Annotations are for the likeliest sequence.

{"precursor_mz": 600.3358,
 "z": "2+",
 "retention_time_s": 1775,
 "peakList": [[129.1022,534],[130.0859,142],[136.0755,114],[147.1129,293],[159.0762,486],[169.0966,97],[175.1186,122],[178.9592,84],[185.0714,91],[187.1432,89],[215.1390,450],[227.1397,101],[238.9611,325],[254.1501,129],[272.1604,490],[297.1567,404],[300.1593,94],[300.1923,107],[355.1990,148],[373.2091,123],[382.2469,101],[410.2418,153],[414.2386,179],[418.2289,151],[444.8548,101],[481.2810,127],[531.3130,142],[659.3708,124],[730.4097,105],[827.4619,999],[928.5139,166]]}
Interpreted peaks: y1 147.11 | y4 418.23 | y5 531.31 | y6 659.37 | y7 730.41 | y8 827.46 | y8++ 414.24 | y9 928.51 | b2 159.08 | b3 272.16 | b4 373.21 | y1-H2O 129.10 | y1-NH3 130.09 | b3-H2O 254.15 | b4-H2O 355.20 | internal PA 169.10 | internal LT-CO 187.14 | internal LT 215.14 | internal PAQ 297.16 | internal PAQL 410.24
ID: TGLTPAQLAAEK
P(correct): 99%
Calculated mass: 1198.6558 Da
Bond coverage: 8 of 11
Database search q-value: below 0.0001
Order taken from the database: T1-G2, A9-E11

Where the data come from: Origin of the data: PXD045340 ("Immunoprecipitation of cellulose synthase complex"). Derived from Arabidopsis thaliana. The proteins were cleaved with trypsin. Instrument: Q Exactive (fragmentation by HCD).